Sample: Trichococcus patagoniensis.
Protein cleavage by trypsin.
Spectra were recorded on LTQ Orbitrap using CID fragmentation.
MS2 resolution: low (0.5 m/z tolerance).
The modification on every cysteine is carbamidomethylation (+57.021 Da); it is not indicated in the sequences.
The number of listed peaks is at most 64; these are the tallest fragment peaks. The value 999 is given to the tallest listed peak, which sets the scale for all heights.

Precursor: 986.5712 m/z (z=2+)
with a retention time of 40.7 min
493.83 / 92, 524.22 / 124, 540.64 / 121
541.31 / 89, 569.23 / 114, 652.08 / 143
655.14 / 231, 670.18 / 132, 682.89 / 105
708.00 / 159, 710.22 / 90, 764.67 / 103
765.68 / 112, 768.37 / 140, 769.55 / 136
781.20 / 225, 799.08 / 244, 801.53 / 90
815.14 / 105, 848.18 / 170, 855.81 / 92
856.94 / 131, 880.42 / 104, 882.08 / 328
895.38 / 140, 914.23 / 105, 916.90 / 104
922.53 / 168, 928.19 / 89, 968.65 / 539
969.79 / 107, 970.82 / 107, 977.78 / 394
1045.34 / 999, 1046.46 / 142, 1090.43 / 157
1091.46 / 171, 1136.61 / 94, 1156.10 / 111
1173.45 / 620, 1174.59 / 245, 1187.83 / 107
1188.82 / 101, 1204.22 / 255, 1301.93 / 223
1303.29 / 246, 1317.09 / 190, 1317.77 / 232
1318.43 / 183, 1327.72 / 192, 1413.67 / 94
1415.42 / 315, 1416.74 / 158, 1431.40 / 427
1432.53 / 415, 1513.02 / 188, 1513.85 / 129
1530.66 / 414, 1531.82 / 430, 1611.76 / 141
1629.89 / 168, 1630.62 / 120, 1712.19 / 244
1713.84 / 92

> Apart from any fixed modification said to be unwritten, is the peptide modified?
No modifications to list.

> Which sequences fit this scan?
GATIVDLEKYNLNPALIK [high]

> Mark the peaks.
{"y5": 541.31, "y6": 655.14, "y7": 768.37, "y8": 882.08, "y9": 1045.34, "y10": 1173.45, "y12": 1415.42, "y13": 1530.66, "y13^2": 765.68, "y14^2": 815.14, "y16^2": 922.53, "b7": 670.18, "b8": 799.08, "b10": 1090.43, "b11": 1204.22, "b13": 1431.40, "b7-H2O": 652.08, "b8-H2O": 781.20, "y9 isotope": 1046.46, "y10 isotope": 1174.59, "b13 isotope": 1432.53, "y13 isotope": 1531.82}

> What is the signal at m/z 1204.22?
m/z 1204.22 is assigned as b11, that is, the first 11 residues (GATIVDLEKYN), charge 1+.

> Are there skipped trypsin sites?
The count is 1, after K9.